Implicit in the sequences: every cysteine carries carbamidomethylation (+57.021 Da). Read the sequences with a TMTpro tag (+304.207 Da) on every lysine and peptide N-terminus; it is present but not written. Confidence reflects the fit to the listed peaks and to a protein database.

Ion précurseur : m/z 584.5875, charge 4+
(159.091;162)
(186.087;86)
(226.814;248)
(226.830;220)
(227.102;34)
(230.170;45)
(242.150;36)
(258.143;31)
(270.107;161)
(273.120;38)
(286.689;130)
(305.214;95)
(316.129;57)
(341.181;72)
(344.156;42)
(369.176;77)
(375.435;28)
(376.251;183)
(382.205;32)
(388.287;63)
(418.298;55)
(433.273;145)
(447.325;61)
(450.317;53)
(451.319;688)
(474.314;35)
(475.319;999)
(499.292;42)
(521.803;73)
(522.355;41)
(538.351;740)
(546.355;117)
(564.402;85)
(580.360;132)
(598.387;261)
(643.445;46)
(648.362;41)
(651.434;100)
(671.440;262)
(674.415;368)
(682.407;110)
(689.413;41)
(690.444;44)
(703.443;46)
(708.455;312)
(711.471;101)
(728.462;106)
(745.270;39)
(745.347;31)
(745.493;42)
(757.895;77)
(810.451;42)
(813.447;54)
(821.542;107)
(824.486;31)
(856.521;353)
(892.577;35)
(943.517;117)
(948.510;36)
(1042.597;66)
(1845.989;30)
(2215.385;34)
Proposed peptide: AVPVGQWESGQALGLSK
Conf.: near certain, 99%
Modified residues: only the fixed ones
Molecular formula: C93[13C]14H173N23[15N]4O30
Calculated monoisotopic mass: 2334.3193 Da
Bonds covered: 12 of 16
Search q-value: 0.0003
Precursor neutral mass: 2334.321 Da
Residues whose order the peaks leave open: P3-V4, E8-Q11
Peak identities: immonium W at 159.091 | int(GQ) at 186.087 | int(ALG) at 242.150 | int(GLS) at 258.143 | int(SGQ) at 273.120 | cleaved tag at 305.214 | int(WE) at 316.129 | int(SGQA) at 344.156 | b1 at 376.251 | int(PVGQ) at 382.205 | a2 at 447.325 | y1 at 451.319 | b2 at 475.319 | y2 at 538.351 | a4 at 643.445 | y3 at 651.434 | b4 at 671.440 | y4-H2O at 690.444 | y4 at 708.455 | b5 at 728.462 | y5 at 821.542 | b6 at 856.521 | y6 at 892.577 | b7 at 1042.597

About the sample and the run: The digest was prepared with trypsin. MS used: Orbitrap Fusion Lumos.